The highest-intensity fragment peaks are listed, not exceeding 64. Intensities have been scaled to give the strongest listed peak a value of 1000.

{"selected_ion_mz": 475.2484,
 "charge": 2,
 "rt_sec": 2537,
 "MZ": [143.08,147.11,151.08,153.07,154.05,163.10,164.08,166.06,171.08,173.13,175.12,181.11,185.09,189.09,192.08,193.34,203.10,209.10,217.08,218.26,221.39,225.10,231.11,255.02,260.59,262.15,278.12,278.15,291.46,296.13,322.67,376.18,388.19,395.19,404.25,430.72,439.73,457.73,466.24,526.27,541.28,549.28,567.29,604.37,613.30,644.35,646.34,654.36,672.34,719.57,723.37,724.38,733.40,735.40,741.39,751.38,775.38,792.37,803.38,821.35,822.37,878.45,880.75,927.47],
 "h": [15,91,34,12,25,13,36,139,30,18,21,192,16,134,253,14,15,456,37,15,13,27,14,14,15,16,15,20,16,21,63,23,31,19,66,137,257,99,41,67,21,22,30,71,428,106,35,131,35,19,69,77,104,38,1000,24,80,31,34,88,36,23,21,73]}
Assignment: AHSEQIHK (medium)
Precursor neutral mass: 948.482 Da
Annotated peaks: y1 at 147.11; a2 at 181.11; internal-SE-CO at 189.09; b2 at 209.10; internal-SE at 217.08; internal-HS at 225.10; b3-H2O at 278.12; b3 at 296.13; y7-H2O++ at 430.72; y7++ at 439.73; p-H2O++ at 466.24; y5 at 654.36; y6-H2O at 723.37; y6 at 741.39; a7 at 775.38; b7 at 803.38; y7 at 878.45

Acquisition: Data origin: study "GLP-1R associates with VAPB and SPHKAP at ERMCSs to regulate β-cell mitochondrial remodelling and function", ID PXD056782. Sample organism: Rattus norvegicus. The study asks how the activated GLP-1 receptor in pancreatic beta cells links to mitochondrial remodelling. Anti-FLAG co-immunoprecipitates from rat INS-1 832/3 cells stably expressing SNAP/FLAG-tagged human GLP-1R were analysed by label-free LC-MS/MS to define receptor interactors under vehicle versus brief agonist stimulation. Conditions of this sample: material: beta cell line (insulinoma cells); extract: anti-FLAG co-immunoprecipitate, on-bead tryptic digest. The protease used was trypsin. Instrument: Q Exactive; fragmentation: HCD.